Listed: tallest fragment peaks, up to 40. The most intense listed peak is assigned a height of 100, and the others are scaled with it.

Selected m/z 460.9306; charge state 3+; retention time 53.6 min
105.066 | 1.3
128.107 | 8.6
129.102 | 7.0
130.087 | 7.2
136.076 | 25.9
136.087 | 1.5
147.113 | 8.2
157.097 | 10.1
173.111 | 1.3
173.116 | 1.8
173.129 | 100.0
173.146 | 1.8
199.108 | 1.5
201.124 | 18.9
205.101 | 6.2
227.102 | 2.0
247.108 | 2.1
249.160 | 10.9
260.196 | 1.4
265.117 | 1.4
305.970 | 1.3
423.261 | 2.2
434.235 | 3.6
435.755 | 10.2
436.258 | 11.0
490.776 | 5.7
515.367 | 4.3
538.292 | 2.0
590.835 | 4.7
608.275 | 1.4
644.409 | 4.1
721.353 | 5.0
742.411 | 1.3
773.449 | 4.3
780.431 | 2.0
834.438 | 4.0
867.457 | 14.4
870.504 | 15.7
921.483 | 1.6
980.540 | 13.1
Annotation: y1-H2O 129.102 | y1-NH3 130.087 | imm(Y) 136.076 | y1 147.113 | a2 173.129 | b2 201.124 | y2 260.196 | y3 423.261 | y7++ 434.235 | y8++ 490.776 | y4 538.292 | y10++ 590.835 | y6 780.431 | y7 867.457 | y8 980.540
Top hit: SISILSNKDYIK
Est. probability: 0.99
Competing matches: nothing close
Modifications: none; Calculated monoisotopic mass: 1379.7660 Da; Species: Clostridioides difficile
Apparently also in the isolation window: LYTMPEEIRVK [z=3] - y4 515.367 | y5 644.409 | y6 773.449 | y7 870.504

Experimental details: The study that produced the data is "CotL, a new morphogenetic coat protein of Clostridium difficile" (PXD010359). The sample material stems from Clostridioides difficile 630. Conditions of this sample: strain: 630; material: spores; extract: total spore proteins, urea 8 M. Enzyme: trypsin. Measured on Q Exactive HF (HCD).